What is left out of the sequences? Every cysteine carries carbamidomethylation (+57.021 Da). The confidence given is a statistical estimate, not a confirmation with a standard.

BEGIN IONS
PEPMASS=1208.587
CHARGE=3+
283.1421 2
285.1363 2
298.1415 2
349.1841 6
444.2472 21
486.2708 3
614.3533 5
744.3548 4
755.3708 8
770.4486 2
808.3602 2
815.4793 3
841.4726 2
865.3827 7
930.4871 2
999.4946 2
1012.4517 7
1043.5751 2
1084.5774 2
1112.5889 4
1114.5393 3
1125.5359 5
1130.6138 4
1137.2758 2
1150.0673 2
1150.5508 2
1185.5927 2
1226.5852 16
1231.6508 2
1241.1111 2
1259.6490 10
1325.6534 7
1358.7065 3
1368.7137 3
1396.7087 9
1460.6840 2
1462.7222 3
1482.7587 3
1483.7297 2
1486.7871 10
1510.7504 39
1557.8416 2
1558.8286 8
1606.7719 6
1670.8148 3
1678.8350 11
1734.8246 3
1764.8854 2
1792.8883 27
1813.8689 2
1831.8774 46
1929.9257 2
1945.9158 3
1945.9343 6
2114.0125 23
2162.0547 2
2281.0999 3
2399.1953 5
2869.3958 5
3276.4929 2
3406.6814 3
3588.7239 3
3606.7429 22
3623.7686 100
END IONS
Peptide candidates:
* SELRPGDMLLFHNPANPGAGSHVTLFGGWTDSSR [99%]
Share of listed intensity explained: 76%
Bond coverage: 19 of 33
Taxon: Streptomyces rimosus
Order not shown by the fragments: S1-R4, P5-D7, M8-L9, P14-A15, G18-A19, G20-S21, G28-D31, S32-R34
Ions assigned:
internal-NPA: 283.1421
internal-FH: 285.1363
y3: 349.1841
b4: 486.2708
b7: 755.3708
y7: 808.3602
y8: 865.3827
b9: 999.4946
y9: 1012.4517
b10: 1112.5889
y22^2: 1114.5393
y10: 1125.5359
b22^2: 1150.0673
y11: 1226.5852
a11: 1231.6508
b24-18^2: 1241.1111
b11: 1259.6490
y12: 1325.6534
a12: 1368.7137
b12: 1396.7087
y13: 1462.7222
a13: 1482.7587
b13: 1510.7504
y15: 1606.7719
b15: 1678.8350
y17: 1734.8246
a16: 1764.8854
b16: 1792.8883
y18-18: 1813.8689
y18: 1831.8774
b18-17: 1929.9257
y19: 1945.9158
y21: 2114.0125
b21: 2162.0547
b22-18: 2281.0999
y27: 2869.3958
p: 3623.7686

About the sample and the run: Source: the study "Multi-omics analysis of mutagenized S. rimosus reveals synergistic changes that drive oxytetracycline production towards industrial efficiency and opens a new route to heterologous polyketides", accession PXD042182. Sample organism: Streptomyces rimosus subsp. rimosus. Recorded for this sample: material: cells. Digestion protease: trypsin. The instrument in this experiment was Q Exactive HF. Where isotope peaks gave a fragment's charge, it was converted to its singly charged m/z.